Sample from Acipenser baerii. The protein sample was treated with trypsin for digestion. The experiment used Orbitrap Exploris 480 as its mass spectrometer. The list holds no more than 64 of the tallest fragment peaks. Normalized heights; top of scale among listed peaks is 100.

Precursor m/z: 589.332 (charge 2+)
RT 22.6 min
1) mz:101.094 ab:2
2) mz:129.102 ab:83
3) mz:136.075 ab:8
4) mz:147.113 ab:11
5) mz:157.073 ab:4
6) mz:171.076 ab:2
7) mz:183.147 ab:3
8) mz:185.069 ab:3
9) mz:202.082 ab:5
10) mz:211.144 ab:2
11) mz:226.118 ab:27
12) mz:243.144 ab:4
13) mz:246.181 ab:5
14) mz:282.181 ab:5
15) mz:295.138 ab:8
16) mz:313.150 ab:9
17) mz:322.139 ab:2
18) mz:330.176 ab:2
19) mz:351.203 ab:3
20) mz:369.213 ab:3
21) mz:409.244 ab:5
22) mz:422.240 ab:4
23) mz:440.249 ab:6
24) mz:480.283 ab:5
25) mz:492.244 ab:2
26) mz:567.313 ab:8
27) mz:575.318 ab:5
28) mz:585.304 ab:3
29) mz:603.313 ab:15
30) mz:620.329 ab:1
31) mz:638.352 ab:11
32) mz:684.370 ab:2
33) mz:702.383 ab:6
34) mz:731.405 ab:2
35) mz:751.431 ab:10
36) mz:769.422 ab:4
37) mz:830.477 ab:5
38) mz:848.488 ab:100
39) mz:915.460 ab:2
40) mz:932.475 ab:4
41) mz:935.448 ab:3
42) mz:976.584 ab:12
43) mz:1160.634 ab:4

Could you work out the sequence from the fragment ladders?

For precursor m/z 589.332 and charge 2+: neutral mass 1176.649 Da.

From a start of water plus a proton (19.018), the y ions read from the C-terminal end:
y1 147.113: +128.095 = K
y2 246.181: +99.068 = V
y3 409.244: +163.063 = Y
y4 480.283: +71.039 = A
y5 567.313: +87.030 = S
y6 638.352: +71.039 = A
y7 751.431: +113.079 = L/I
y8 848.488: +97.057 = P
y9 976.584: +128.096 = K
Step from the final y ion to the whole peptide (MH+): 201.07 = a gap, perhaps N + S

b series, read from the N-terminus, starting from a proton (1.007):
b2 202.082: +201.075 = a gap, perhaps N + S
b3 330.176: +128.094 = K
b? 769.422: +439.246 = a gap of unknown composition
b? 932.475: +163.053 = Y
The gap from the last b ion to the whole peptide (MH+, less water) is 227.17, which corresponds to a gap, perhaps K + V

The steps fix [201.075 Da]KPLASAYVK, where a mass stands for residues that they leave open. Read L as L or I.

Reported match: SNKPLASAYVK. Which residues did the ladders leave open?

- SN: calculated 201.075, observed 201.075
Calculated mass 1176.650 Da; observed 1176.649 Da.

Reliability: near certain
Labelled peaks:
y1-H2O 129.102
Imm-Y 136.075
y1 147.113
int PL-CO 183.147
b2 202.082
int PL 211.144
int NK 243.144
y2 246.181
int PLA 282.181
b3-NH3 313.150
int SAY 322.139
b3 330.176
int PLAS 369.213
y3 409.244
int PLASA 440.249
y4 480.283
y5 567.313
int PLASAY 603.313
y6 638.352
y7 751.431
b8 769.422
y8-H2O 830.477
y8 848.488
b9-NH3 915.460
b9 932.475
y9 976.584